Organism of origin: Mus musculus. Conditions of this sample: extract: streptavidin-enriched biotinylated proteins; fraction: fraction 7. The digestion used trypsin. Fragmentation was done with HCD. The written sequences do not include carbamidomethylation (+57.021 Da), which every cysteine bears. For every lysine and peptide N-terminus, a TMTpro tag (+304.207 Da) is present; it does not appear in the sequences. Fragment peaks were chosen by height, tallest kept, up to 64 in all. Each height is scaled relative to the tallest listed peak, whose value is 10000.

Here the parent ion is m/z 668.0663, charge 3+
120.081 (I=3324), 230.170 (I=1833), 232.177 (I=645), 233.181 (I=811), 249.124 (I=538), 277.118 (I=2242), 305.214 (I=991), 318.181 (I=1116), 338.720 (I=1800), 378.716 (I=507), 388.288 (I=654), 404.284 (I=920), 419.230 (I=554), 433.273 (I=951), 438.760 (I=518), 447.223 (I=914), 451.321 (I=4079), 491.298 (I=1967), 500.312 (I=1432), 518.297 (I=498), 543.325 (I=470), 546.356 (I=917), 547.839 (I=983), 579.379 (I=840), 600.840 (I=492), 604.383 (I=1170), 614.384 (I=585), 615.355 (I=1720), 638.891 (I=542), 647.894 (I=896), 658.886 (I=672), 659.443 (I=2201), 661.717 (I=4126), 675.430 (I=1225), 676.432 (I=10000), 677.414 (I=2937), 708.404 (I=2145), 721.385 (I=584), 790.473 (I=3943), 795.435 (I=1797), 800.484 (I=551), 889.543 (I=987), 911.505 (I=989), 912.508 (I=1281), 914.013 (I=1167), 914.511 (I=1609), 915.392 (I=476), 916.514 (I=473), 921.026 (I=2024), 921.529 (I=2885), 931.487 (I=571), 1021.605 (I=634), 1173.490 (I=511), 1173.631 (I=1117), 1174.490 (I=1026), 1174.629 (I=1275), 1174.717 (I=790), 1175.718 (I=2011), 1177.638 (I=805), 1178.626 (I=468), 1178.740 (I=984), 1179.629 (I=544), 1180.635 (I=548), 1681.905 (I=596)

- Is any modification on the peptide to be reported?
  Negative.

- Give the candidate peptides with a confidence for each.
  KEDLISPCK
Confidence in the match: 0.98
Competing matches: none in contention

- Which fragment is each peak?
  451.321 (y(1)), 708.404 (y(3)), 795.435 (y(4)), 1021.605 (y(6)), 491.298 (b(3)++), 547.839 (b(4)++), 604.383 (b(5)++), 647.894 (b(6)++), 638.891 (b(6)-H2O++), 305.214 (tag ion)

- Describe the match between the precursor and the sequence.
  Theory gives m/z 668.0656; the error is then +1.0 ppm.

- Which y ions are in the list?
  y1, y3, y4 and y6.

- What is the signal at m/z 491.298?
  The ion at m/z 491.298 is b(3)++, corresponding to the first 3 residues (KED), charge 2+.

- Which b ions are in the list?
  b3, b4, b5 and b6.